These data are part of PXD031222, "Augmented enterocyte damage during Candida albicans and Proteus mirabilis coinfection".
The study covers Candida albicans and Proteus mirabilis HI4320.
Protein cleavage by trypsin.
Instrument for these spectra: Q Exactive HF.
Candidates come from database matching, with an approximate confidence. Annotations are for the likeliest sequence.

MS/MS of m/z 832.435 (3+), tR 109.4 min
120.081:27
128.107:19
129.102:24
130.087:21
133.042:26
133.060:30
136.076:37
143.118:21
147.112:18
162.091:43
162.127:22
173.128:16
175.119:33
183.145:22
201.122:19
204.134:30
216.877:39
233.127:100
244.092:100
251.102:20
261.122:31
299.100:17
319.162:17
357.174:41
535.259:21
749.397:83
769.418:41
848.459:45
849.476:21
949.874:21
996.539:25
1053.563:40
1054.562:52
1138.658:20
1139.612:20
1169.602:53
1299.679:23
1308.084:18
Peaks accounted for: 133.042 immonium C(cam) | 175.119 y1 | 357.174 EVQ internal | 535.259 y4 | 749.397 y6 | 769.418 b6 | 848.459 y7 | 996.539 b8 | 1053.563 b9 | 1054.562 b9 M+1 | 1169.602 y10
Top hit: RQLLEEVQGIC[Carbamidomethyl]PSHVTIMQTR - fairly high
Modified residues: carbamidomethylation on C11
Calculated monoisotopic mass: 2494.2784 Da
Share of listed intensity explained: 37%
Bond coverage: 8 of 20